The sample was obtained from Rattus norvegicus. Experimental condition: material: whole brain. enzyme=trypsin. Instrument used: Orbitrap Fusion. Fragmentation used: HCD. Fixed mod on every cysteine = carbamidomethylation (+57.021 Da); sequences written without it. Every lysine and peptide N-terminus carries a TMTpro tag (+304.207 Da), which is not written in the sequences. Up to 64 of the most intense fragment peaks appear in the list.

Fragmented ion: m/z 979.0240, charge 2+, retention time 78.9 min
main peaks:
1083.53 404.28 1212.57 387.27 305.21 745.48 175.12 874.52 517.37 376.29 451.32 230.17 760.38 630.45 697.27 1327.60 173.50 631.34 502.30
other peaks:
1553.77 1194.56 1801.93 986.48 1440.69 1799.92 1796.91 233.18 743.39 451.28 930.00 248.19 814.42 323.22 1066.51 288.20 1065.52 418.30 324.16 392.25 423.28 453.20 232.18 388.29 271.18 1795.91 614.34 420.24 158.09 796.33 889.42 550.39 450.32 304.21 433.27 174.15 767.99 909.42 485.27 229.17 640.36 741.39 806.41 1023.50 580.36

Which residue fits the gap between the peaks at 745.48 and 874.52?
The step is 129.04; glutamate (E) has residue mass 129.04 and matches it.

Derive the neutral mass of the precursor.
Mass (neutral) 1956.033 Da, computed as (m/z − 1.00728) × 2.

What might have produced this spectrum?
VLLDEPPEEEDVLR
Certainty: almost certain
Alternative assignments: -

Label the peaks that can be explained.
y1-NH3 (158.09), y1 (175.12), y2-NH3 (271.18), y2 (288.20), intact tag (305.21), int(EPP) (324.16), a1 (376.29), y3 (387.27), b1 (404.28), int(EPPE) (453.20), y4-NH3 (485.27), y4 (502.30), b2 (517.37), b3 (630.45), y5 (631.34), int(PPEEED) (697.27), b4 (745.48), y6 (760.38), b5 (874.52), y7 (889.42), y8 (986.48), y9-H2O (1065.52), y9-NH3 (1066.51), y9 (1083.53), y10-H2O (1194.56), y10 (1212.57), y11 (1327.60), y12 (1440.69), y13 (1553.77)

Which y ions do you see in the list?
y1, y2, y3, y4, y5, y6, y7, y8, y9, y10, y11, y12 and y13.

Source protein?
Testis development-related protein (Tdrp, Q498E2), residues 9 to 22.

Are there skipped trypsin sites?
No, none.

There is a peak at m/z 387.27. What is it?
The peak at m/z 387.27 is the ion y3, which here means the last 3 residues (VLR), charge 1+.